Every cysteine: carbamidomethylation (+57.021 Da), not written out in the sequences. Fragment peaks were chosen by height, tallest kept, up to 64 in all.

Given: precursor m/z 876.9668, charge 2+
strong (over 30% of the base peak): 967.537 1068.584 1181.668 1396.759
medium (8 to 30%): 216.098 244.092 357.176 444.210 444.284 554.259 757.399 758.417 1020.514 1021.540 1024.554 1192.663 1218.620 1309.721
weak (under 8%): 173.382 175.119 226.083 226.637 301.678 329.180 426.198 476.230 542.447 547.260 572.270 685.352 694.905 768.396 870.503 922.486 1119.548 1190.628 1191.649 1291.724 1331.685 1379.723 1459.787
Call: NELSQITPLPIAWDR
Probability correct: 0.99
Alternative assignments: none found
Mods: none | Molecular formula: C79H125N21O24 | Calculated mass: 1751.9206 Da | Precursor error: -0.9 ppm | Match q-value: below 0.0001 | Order not fixed by the main ion series: N1-E2, P8-L9, P10-I11, W13-D14
Identified fragments: 175.12 = y1 | 216.10 = a2 | 226.08 = b2-H2O | 244.09 = b2 | 329.18 = a3 | 357.18 = b3 | 426.20 = b4-H2O | 444.21 = b4 | 476.23 = y3 | 547.26 = y4 | 554.26 = b5-H2O | 572.27 = b5 | 685.35 = b6 | 757.40 = y6 | 768.40 = b7-H2O | 967.54 = y8 | 1068.58 = y9 | 1181.67 = y10 | 1291.72 = y11-H2O | 1309.72 = y11 | 1379.72 = y12-NH3 | 1396.76 = y12

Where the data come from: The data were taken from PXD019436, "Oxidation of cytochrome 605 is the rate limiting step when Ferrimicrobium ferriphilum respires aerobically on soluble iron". The specimen is from Ferrimicrobium acidiphilum DSM 19497. Experimental condition: strain: DSM 19497; material: cells. The protein sample was treated with trypsin for digestion. Fragmentation by HCD; spectra measured on Orbitrap Fusion.